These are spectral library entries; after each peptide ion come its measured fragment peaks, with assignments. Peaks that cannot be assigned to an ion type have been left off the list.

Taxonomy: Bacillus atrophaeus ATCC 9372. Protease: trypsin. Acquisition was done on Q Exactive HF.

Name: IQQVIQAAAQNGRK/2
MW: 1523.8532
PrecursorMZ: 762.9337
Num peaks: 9
242.150 72 b2
370.205 70 b3
469.276 56 b4
673.370 48 y6
744.400 63 y7
815.439 55 y8
943.497 81 y9
1056.589 100 y10
1283.701 49 y12
Confidence: 99%

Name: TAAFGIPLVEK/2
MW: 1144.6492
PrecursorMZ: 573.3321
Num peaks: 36
84.045 4 imm. E-H2O
84.081 5 imm. K-NH3
86.097 22 imm. L/I
115.087 2 internal-AA-CO
120.081 20 imm. F
129.102 9 y1-H2O
130.086 3 y1-NH3
143.081 2 internal-AA
145.097 70 a2
147.112 8 y1
173.092 99 b2
183.149 3 internal-IP-CO
191.118 20 internal-AF-CO
211.143 11 internal-IP
219.113 6 internal-AF
226.118 3 b3-H2O
244.128 45 b3
258.144 5 y2-H2O
276.133 7 internal-AFG
276.157 5 y2
310.211 10 internal-PLV
373.188 2 b4-H2O
375.223 11 y3
381.250 3 internal-GIPL
389.216 2 internal-AFGI
430.208 5 b5-H2O
439.252 11 internal-PLVE
448.219 2 b5
451.766 2 y8++
488.302 2 y4
567.346 4 y5-H2O
585.359 100 y5
698.436 7 y6
755.466 52 y7
902.534 31 y8
973.570 22 y9
Confidence: 99%

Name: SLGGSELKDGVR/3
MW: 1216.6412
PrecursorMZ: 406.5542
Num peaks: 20
86.097 50 imm. L/I
102.055 6 imm. E
173.128 100 a2
175.118 22 y1
184.071 4 internal-GGS-H2O
201.123 11 b2
202.082 9 internal-GGS
217.080 6 internal-SE
331.125 4 internal-GGSE
331.208 21 y3
344.204 5 y6++
399.722 4 y7-H2O++
446.234 15 y4
452.245 8 y8++
480.758 8 y9++
500.261 7 y10-H2O++
509.268 67 y10++
574.331 21 y5
687.418 24 y6
816.448 6 y7
Confidence: 99%

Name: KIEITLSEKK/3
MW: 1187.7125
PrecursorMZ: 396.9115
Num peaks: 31
84.045 19 imm. E-H2O
84.081 62 imm. K-NH3
86.097 100 imm. L/I
101.108 3 a1
102.055 16 imm. E
129.102 67 y1-H2O
129.594 3 y2-NH3++
130.086 16 y1-NH3
147.112 28 y1
187.144 7 internal-IT-CO
215.139 9 internal-IT
225.159 3 b2-NH3
243.133 5 internal-IE
246.145 5 y4++
275.206 12 y2
302.686 3 y5++
353.216 3 y6++
354.204 5 b3-NH3
371.226 6 b3
386.239 4 y3-H2O
404.248 7 y3
456.316 15 a4
467.286 5 b4-NH3
484.310 7 b4
491.281 37 y4
557.362 3 a5
567.352 10 b5-H2O
568.341 6 b5-NH3
585.361 10 b5
604.369 13 y5
705.413 7 y6
Confidence: 99%